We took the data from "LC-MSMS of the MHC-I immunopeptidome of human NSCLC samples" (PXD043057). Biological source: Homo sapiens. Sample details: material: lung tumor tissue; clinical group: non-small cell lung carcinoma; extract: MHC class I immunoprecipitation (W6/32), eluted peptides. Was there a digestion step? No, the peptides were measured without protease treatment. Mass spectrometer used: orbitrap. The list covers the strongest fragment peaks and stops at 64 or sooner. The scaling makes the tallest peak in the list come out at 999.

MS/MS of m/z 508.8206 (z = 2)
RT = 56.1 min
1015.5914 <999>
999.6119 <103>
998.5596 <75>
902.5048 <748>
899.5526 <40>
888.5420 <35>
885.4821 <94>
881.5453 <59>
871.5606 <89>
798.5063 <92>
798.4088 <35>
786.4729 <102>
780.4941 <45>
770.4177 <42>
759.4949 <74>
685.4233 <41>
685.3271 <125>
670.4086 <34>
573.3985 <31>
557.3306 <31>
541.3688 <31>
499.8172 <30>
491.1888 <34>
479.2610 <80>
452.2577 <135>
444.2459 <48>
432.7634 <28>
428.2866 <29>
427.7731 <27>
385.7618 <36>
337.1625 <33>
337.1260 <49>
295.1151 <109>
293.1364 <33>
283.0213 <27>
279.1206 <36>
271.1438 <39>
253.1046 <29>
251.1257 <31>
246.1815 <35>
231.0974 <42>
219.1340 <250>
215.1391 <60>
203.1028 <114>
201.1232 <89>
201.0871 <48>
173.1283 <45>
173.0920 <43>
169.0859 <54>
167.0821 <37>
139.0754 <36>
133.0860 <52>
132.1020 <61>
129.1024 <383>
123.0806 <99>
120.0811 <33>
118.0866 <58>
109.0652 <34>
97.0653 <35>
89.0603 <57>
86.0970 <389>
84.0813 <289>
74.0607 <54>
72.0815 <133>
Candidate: KESVKLLTV - probable, 95%
Formula: C46H85N11O14 | Matched intensity: 30% | Backbone bonds with an ion: 6 of 8 | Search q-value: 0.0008 | From protein: Endomucin (EMCN, Q9ULC0) | Residues: 235-243 | Precursor neutral mass: 1015.627 Da | Stretches of unproven order: S3-V4, K5-L6
Fragment matches:
ion	m/z
imm V	72.08
imm T	74.06
imm K-NH3	84.08
imm L/I	86.10
y1	118.09
y2-H2O	201.12
y2	219.13
int(SVKL)	428.29
b4	444.25
precursor-H2O++	499.82
y5	573.40
b6	685.42
y7	759.49
b7-H2O	780.49
b7	798.51
a8	871.56
b8-H2O	881.55
y8	888.54
b8	899.55